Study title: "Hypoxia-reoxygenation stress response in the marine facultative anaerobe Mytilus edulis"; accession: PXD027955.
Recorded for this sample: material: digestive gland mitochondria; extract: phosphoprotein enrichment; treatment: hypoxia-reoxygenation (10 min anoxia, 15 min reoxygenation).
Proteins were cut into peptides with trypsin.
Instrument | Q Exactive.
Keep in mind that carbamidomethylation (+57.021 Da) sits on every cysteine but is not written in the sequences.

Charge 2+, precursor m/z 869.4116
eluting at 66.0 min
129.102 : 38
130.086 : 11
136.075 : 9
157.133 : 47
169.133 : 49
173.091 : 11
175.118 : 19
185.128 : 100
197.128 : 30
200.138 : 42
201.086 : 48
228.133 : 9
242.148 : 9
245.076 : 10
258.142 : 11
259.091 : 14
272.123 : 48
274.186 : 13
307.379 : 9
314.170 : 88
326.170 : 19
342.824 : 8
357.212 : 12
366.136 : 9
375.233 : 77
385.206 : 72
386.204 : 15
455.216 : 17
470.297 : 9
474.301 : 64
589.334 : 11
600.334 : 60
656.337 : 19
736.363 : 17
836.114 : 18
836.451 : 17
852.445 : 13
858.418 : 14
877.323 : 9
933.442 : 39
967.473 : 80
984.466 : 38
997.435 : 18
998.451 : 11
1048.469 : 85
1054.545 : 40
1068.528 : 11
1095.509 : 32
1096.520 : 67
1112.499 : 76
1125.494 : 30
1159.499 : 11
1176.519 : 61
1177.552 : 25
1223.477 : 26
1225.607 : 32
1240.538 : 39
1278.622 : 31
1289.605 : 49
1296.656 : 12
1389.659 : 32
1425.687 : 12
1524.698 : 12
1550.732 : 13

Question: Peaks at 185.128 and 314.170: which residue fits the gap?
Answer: Observed difference: 129.042. Matching residue: glutamate (E). Residue mass: 129.043.

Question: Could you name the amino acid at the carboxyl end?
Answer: It is arginine (R).

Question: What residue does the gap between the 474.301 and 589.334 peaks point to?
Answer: gap=115.033; residue=aspartate (D); residue mass=115.027

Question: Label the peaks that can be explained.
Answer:
mz,ion
157.133,a2
175.118,y1
185.128,b2
272.123,int AEA
274.186,y2
314.170,b3
357.212,a4
375.233,y3
385.206,b4
474.301,y4
589.334,y5
736.363,y6
933.442,y8-CH4SO
997.435,y8
1048.469,y9-CH4SO
1289.605,y11-CH4SO

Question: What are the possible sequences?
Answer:
* LAEALQDNM[Oxidation]M[Oxidation]DVTVR (98%)